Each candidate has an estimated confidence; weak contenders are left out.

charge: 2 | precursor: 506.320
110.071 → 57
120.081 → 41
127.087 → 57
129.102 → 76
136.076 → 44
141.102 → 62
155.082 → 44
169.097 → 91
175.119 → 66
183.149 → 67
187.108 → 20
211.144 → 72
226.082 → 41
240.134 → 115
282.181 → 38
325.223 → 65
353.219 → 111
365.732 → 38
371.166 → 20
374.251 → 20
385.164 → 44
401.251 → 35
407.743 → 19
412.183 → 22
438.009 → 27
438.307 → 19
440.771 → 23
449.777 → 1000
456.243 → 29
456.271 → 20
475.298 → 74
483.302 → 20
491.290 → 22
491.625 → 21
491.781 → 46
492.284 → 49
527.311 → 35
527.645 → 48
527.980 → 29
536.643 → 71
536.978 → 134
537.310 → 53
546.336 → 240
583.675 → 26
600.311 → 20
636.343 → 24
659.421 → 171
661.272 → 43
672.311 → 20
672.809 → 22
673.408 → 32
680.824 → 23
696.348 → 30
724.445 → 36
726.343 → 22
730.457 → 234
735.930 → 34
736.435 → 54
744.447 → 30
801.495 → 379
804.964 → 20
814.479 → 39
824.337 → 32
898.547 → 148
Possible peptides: {"IPAAIATAKR": 0.99}
Modifications: none
Chemical formula: C45H82N14O12
Theoretical neutral mass: 1010.6237 Da
Bond coverage: 8 of 9
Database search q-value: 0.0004
Source protein: UBX domain-containing protein 4 (UBXN4, Q92575)
Position in protein: 8-17
Organism: Homo sapiens
Precursor neutral mass: 1010.625 Da
What each peak is:
y9++ 449.777
y8+ 801.495
y5+ 546.336
y7+ 730.457
y6+ 659.421
y9+ 898.547
int(PAA) 240.134
b4+ 353.219
int(PA) 169.097
y4+ 475.298
b2+ 211.144
a2+ 183.149
y1+ 175.119
a4+ 325.223
int(PA-CO) 141.102
b3+ 282.181
y7++ 365.732
y8++ 401.251
y9-H2O++ 440.771
y3+ 374.251

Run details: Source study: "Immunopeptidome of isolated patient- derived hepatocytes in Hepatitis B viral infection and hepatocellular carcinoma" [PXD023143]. Sample source (organism): Homo sapiens. Experimental condition: extract: HLA-I bound peptides (immunoprecipitation). No protease digestion was performed before the peptides were measured. Peptides were fragmented with HCD and the spectra were recorded on Orbitrap Fusion Lumos.